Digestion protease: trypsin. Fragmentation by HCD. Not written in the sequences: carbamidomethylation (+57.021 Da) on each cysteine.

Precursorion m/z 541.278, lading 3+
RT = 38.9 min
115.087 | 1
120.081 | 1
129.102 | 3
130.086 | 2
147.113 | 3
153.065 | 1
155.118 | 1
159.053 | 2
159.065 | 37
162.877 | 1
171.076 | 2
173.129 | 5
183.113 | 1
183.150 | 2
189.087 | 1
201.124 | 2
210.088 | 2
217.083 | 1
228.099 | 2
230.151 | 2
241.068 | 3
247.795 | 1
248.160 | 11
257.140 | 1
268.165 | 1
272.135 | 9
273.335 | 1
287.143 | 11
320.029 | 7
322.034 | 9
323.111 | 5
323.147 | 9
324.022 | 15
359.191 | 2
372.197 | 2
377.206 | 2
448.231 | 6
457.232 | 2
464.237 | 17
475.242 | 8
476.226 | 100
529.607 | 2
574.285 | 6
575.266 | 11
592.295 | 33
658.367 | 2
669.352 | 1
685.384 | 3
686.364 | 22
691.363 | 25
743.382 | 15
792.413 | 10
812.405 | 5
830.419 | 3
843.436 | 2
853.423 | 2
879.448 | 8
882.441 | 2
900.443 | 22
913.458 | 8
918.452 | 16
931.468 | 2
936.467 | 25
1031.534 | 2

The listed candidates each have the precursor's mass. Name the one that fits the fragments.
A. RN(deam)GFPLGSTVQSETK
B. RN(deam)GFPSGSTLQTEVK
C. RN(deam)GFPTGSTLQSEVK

Answer: A, RN(deam)GFPLGSTVQSETK. Counting the matched b and y ions gives 17 for A, 4 for B and 4 for C.

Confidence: near certain, 99%
Fragment annotation: 120.081 F immonium | 129.102 y1-18 | 130.086 y1-17 | 147.113 y1 | 171.076 int. ST-18 | 173.129 int. TV-28 | 183.113 int. TV-18 | 189.087 int. ST | 201.124 int. TV | 217.083 int. SE | 230.151 y2-18 | 248.160 y2 | 268.165 int. PLG | 272.135 b2 | 287.143 b5(2+) | 359.191 y3-18 | 372.197 b7(2+) | 377.206 y3 | 448.231 a4 | 457.232 b9-18(2+) | 464.237 y4 | 476.226 b4 | 574.285 y5-18 | 575.266 y5-17 | 592.295 y5 | 658.367 a6 | 686.364 b6 | 691.363 y6 | 743.382 b7 | 792.413 y7 | 812.405 b8-18 | 830.419 b8 | 879.448 y8 | 913.458 b9-18 | 918.452 y9-18 | 931.468 b9 | 936.467 y9 | 1031.534 y10-18